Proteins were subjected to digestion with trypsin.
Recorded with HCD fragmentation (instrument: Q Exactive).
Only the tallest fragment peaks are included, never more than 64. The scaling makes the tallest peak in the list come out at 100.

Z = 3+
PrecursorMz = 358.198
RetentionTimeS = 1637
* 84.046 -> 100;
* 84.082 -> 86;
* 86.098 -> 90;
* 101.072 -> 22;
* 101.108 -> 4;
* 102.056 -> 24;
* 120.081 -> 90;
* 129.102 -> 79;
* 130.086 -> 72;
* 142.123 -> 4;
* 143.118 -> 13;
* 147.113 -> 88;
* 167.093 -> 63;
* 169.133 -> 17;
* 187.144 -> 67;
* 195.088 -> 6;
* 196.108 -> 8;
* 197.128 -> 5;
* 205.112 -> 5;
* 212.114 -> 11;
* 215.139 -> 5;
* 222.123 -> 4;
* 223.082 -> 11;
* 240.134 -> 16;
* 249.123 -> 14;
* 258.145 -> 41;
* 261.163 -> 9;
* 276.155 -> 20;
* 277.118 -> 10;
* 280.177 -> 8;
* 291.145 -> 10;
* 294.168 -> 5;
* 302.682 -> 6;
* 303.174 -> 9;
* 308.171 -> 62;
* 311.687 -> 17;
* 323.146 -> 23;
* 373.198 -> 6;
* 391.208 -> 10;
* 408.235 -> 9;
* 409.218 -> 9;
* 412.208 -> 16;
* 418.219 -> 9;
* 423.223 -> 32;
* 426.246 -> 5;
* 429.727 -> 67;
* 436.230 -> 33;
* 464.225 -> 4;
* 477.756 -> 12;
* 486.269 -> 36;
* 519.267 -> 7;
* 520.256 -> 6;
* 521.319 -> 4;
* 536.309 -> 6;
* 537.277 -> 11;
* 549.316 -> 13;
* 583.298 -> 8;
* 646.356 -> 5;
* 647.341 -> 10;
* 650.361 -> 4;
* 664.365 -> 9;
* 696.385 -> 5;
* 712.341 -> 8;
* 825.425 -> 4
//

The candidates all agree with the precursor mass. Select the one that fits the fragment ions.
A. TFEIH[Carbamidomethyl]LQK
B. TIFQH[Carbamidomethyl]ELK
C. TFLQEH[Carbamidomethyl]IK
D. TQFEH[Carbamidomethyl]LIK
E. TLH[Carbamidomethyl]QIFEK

Choice E (TLH[Carbamidomethyl]QIFEK).

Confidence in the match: 90%
Interpreted peaks:
- 147.113: y1
- 276.155: y2
- 423.223: y3
- 212.114: y3^2+
- 536.309: y4
- 664.365: y5
- 429.727: y6^2+
- 486.269: y7^2+
- 215.139: b2
- 409.218: b3
- 205.112: b3^2+
- 537.277: b4
- 650.361: b5
- 129.102: y1-H2O
- 130.086: y1-NH3
- 258.145: y2-H2O
- 646.356: y5-H2O
- 647.341: y5-NH3
- 477.756: y7-NH3^2+
- 197.128: b2-H2O
- 391.208: b3-H2O
- 196.108: b3-H2O^2+
- 519.267: b4-H2O
- 520.256: b4-NH3
- 187.144: a2
- 249.123: int FE-CO
- 277.118: int FE
- 280.177: int LH[Carbamidomethyl]-CO
- 308.171: int LH[Carbamidomethyl]
- 323.146: int H[Carbamidomethyl]Q
- 436.230: int LH[Carbamidomethyl]Q
- 549.316: int LH[Carbamidomethyl]QI
- 583.298: int H[Carbamidomethyl]QIF
- 84.046: E-H2O immonium
- 84.082: K-NH3 immonium
- 86.098: L/I immonium
- 101.072: Q immonium
- 101.108: K immonium
- 102.056: E immonium
- 120.081: F immonium